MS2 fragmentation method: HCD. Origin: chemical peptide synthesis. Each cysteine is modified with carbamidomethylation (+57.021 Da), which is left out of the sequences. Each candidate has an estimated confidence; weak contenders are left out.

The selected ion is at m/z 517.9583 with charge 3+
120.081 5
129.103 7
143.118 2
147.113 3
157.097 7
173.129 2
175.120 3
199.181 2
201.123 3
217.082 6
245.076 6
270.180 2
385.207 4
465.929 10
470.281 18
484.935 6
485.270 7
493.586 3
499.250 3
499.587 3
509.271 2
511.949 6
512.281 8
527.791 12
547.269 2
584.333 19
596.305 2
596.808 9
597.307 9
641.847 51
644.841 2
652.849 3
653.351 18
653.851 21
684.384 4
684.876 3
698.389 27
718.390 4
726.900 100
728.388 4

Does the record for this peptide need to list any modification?
No, none.

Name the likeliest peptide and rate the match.
VGLDIDSRLIHSAR - high

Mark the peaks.
129.103 = a2, 157.097 = b2, 175.120 = y1, 270.180 = b3, 385.207 = b4, 465.929 = y12³⁺, 470.281 = y8²⁺, 484.935 = y13³⁺, 485.270 = b9²⁺, 511.949 = p-H2O³⁺, 512.281 = p-NH3³⁺, 527.791 = y9²⁺, 584.333 = y10²⁺, 641.847 = y11²⁺, 698.389 = y12²⁺, 718.390 = y13-NH3²⁺, 726.900 = y13²⁺